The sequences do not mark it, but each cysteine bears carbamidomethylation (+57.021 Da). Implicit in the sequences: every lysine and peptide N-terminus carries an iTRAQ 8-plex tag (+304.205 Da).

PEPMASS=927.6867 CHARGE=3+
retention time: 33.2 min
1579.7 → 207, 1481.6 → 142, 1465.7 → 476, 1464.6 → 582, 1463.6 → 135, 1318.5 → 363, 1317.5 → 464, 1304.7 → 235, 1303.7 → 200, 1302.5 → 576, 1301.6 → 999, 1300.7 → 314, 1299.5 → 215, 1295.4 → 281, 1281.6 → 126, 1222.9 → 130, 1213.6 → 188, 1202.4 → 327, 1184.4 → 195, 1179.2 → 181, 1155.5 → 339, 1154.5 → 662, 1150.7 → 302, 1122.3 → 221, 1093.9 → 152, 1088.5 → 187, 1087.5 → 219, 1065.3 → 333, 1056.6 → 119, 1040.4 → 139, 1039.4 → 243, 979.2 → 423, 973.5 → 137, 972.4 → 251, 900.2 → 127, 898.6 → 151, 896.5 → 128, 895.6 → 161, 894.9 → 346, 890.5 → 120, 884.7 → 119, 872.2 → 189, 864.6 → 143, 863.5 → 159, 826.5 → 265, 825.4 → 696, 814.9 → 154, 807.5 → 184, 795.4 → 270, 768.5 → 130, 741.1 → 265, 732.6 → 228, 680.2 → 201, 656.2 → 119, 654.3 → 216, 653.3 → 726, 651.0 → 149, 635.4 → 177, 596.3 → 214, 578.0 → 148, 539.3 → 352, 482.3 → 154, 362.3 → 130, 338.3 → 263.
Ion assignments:
mz,ion
338.3,y2
362.3,b1
482.3,y4
539.3,y5
596.3,y6
635.4,y7-18
653.3,y7
654.3,y7+i
680.2,b4
741.1,y14^2
768.5,y8
795.4,b5
825.4,y9
826.5,y9+i
872.2,y16^2
972.4,y10
973.5,y10+i
979.2,b14^2
1039.4,b7
1040.4,b7+i
1065.3,b16^2
1087.5,y11
1088.5,y11+i
1150.7,b19^2
1154.5,b8
1155.5,b8+i
1179.2,b20^2
1184.4,y12-18
1202.4,y12
1213.6,b21-18^2
1299.5,y13-18
1301.6,b9
1302.5,b9+i
1317.5,y13
1318.5,y13+i
1464.6,b10
1465.7,b10+i
1579.7,b11
Best match: GGM[+15.9949]NDEDDFYDDDM[+15.9949]GDGGGGSYR (firm)
PTMs: oxidation on M3 and oxidation on M14
Precursor mass error: -0.4 ppm
Bond coverage: 18 of 22
Precursor neutral mass: 2780.038 Da
Residues the ladder does not order: G2-N4, E6-D7, Y22-R23

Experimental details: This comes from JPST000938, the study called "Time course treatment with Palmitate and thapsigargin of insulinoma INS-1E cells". Derived from Rattus rattus. Sample conditions: material: INS-1E insulinoma cells; strain: INS-1E. Enzyme used for proteolysis: trypsin. Instrument = LTQ Orbitrap Velos; fragmentation = CID. MS2 resolution: low (0.5 m/z tolerance).